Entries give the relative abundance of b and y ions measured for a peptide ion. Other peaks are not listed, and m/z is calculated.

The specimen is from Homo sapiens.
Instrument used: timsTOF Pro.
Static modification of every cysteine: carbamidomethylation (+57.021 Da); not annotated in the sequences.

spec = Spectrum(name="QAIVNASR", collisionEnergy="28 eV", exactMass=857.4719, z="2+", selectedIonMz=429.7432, MZ=np.array([262.15, 333.19, 447.23, 546.30, 659.38, 730.42]), i=np.array([25, 67, 53, 100, 59, 15]), ann=["y2", "y3", "y4", "y5", "y6", "y7"])

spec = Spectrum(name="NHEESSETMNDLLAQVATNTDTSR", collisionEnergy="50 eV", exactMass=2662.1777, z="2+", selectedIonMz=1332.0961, MZ=np.array([252.11, 510.19, 693.32, 794.36, 1092.53, 1163.57, 1389.73, 1500.63]), i=np.array([70, 100, 27, 56, 32, 44, 75, 75]), ann=["b2", "b4", "y6", "y7", "y10", "y11", "y13", "b13"])

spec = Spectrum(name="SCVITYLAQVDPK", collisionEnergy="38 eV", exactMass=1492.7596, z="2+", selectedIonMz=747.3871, MZ=np.array([244.17, 248.07, 347.14, 458.26, 460.22, 561.27, 586.32, 657.36, 770.44, 933.50, 1034.55, 1147.64, 1246.70]), i=np.array([53, 46, 100, 43, 29, 28, 16, 42, 53, 35, 47, 13, 53]), ann=["y2", "b2", "b3", "y4", "b4", "b5", "y5", "y6", "y7", "y8", "y9", "y10", "y11"])

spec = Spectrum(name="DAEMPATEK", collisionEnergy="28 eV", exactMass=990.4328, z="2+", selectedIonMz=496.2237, MZ=np.array([276.16, 316.11, 377.20, 447.15, 448.24, 545.29, 676.33, 805.38, 876.41]), i=np.array([14, 15, 60, 15, 24, 100, 39, 35, 10]), ann=["y2", "b3", "y3", "b4", "y4", "y5", "y6", "y7", "y8"])

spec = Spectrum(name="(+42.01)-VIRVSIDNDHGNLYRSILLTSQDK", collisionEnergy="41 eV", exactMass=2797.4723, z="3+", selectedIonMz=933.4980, MZ=np.array([477.23, 578.28, 662.37, 691.36, 804.44, 804.45, 917.53, 930.48, 998.02]), i=np.array([89, 100, 91, 61, 38, 61, 66, 40, 91]), ann=["y4", "y5", "y11++", "y6", "y14++", "y7", "y8", "y16++", "b17++"])

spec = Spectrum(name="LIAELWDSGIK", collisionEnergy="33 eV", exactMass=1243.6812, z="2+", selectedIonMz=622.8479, MZ=np.array([298.21, 404.25, 427.26, 519.28, 540.34, 705.36, 818.44, 947.48, 1018.52, 1131.60]), i=np.array([11, 71, 30, 63, 34, 37, 100, 23, 25, 28]), ann=["b3", "y4", "b4", "y5", "b5", "y6", "y7", "y8", "y9", "y10"])

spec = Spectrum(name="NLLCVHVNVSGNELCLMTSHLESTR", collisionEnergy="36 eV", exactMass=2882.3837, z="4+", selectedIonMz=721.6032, MZ=np.array([341.22, 418.73, 492.24, 501.25, 531.26, 597.31, 605.33, 654.33, 667.81, 737.38, 742.38, 829.42, 836.44, 855.41, 930.46, 967.46, 1024.48, 1049.56, 1061.50, 1071.51, 1074.01, 1142.54, 1174.59, 1304.62, 1334.62]), i=np.array([71, 53, 57, 52, 82, 24, 60, 76, 81, 53, 30, 25, 83, 52, 100, 58, 57, 36, 42, 39, 53, 57, 78, 38, 34]), ann=["b3", "b7++", "y4", "b4", "y9++", "b11++", "y5", "b12++", "y11++", "b6", "y6", "y7", "b7", "b15++", "y8", "y17++", "y18++", "b9", "y9", "b19++", "y19++", "y20++", "y10", "b23++", "y11"])

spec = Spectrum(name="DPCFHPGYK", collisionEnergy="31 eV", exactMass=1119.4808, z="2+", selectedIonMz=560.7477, MZ=np.array([367.20, 464.25, 601.31, 657.24, 748.38, 908.41, 974.38]), i=np.array([40, 100, 37, 38, 37, 37, 33]), ann=["y3", "y4", "y5", "b5", "y6", "y7", "b8"])

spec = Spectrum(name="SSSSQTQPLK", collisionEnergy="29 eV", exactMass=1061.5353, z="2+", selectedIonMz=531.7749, MZ=np.array([260.20, 357.25, 485.31, 578.24, 586.36, 714.41, 801.45, 888.48, 975.51]), i=np.array([63, 61, 100, 34, 60, 63, 38, 22, 15]), ann=["y2", "y3", "y4", "b6", "y5", "y6", "y7", "y8", "y9"])

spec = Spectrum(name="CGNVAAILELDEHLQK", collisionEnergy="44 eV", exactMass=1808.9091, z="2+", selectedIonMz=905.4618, MZ=np.array([332.10, 388.26, 431.17, 502.21, 525.31, 573.24, 654.36, 686.33, 769.38, 799.41, 882.47, 928.46, 1011.51, 1124.59, 1156.57, 1237.68, 1308.72, 1379.75]), i=np.array([41, 83, 70, 100, 55, 92, 65, 26, 32, 54, 61, 57, 51, 81, 60, 62, 71, 86]), ann=["b3", "y3", "b4", "b5", "y4", "b6", "y5", "b7", "y6", "b8", "y7", "b9", "y8", "y9", "b11", "y10", "y11", "y12"])

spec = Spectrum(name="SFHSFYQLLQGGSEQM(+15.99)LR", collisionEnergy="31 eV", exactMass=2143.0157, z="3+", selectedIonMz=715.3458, MZ=np.array([372.17, 435.24, 447.21, 505.74, 562.28, 563.30, 567.78, 606.27, 654.82, 769.33, 779.37, 836.39, 893.41, 897.39, 1010.47, 1021.47, 1123.56, 1134.56]), i=np.array([59, 39, 61, 78, 100, 36, 49, 82, 56, 27, 49, 68, 81, 44, 17, 70, 53, 60]), ann=["b3", "y3", "y8++", "b8++", "b9++", "y4", "y10++", "b5", "b11++", "b6", "y6", "y7", "y8", "b7", "b8", "y9", "b9", "y10"])

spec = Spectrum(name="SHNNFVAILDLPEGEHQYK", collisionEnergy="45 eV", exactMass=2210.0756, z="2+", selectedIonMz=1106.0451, MZ=np.array([453.18, 575.29, 600.25, 883.44, 987.45, 996.53, 1100.54, 1111.55]), i=np.array([66, 87, 52, 84, 67, 78, 62, 100]), ann=["b4", "y4", "b5", "b8", "y8", "b9", "y9", "b10"])

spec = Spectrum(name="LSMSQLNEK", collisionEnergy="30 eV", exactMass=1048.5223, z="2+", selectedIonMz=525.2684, MZ=np.array([276.16, 390.20, 419.20, 503.28, 547.25, 631.34, 718.37, 849.41, 936.45]), i=np.array([2, 35, 22, 13, 17, 19, 94, 39, 100]), ann=["y2", "y3", "b4", "y4", "b5", "y5", "y6", "y7", "y8"])